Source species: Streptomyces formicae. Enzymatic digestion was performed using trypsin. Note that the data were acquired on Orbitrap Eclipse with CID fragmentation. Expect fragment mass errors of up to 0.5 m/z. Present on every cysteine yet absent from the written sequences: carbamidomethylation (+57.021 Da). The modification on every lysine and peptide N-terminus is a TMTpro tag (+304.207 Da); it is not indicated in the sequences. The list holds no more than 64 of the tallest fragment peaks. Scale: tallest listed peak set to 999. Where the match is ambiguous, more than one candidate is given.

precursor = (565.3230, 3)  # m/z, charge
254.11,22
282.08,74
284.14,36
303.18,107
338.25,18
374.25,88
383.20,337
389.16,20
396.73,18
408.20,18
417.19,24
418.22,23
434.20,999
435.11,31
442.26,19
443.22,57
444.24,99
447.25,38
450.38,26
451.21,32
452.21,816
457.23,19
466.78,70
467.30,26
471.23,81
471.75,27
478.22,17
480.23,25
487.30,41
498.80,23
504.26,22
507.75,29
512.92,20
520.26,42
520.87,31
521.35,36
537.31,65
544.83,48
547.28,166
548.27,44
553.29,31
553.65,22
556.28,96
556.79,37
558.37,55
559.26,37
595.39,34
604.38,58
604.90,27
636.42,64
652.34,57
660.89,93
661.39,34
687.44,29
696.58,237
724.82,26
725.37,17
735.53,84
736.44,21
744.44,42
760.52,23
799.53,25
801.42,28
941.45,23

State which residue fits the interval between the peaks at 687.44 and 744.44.
A difference of 57.00 is observed; it matches glycine (G), residue mass 57.02.

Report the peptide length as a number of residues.
Residue count: 15.

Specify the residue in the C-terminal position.
R, that is, arginine.

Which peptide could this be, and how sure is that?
{"FLAVGTGGEALAGAR": "almost certain"}

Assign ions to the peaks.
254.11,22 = unknown
282.08,74 = unknown
284.14,36 = unknown
303.18,107 = y3
338.25,18 = unknown
374.25,88 = y4
383.20,337 = unknown
389.16,20 = unknown
396.73,18 = unknown
408.20,18 = unknown
417.19,24 = unknown
418.22,23 = unknown
434.20,999 = unknown
435.11,31 = unknown
442.26,19 = unknown
443.22,57 = unknown
444.24,99 = unknown
447.25,38 = unknown
450.38,26 = unknown
451.21,32 = unknown
452.21,816 = b1 or y10^2+
457.23,19 = unknown
466.78,70 = unknown
467.30,26 = unknown
471.23,81 = y11-H2O^2+
471.75,27 = unknown
478.22,17 = unknown
480.23,25 = y11^2+
487.30,41 = y5
498.80,23 = unknown
504.26,22 = unknown
507.75,29 = unknown
512.92,20 = unknown
520.26,42 = unknown
520.87,31 = unknown
521.35,36 = unknown
537.31,65 = unknown
544.83,48 = unknown
547.28,166 = unknown
548.27,44 = unknown
553.29,31 = unknown
553.65,22 = unknown
556.28,96 = y13-H2O^2+
556.79,37 = unknown
558.37,55 = y6
559.26,37 = unknown
595.39,34 = unknown
604.38,58 = b10^2+
604.90,27 = unknown
636.42,64 = b3
652.34,57 = unknown
660.89,93 = b11^2+
661.39,34 = unknown
687.44,29 = y7
696.58,237 = b12^2+
724.82,26 = unknown
725.37,17 = unknown
735.53,84 = b4
736.44,21 = b4 iso1
744.44,42 = y8
760.52,23 = unknown
799.53,25 = unknown
801.42,28 = y9
941.45,23 = unknown

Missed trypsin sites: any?
No, none.

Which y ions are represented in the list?
y3, y4, y5, y6, y7, y8, y9 and y11.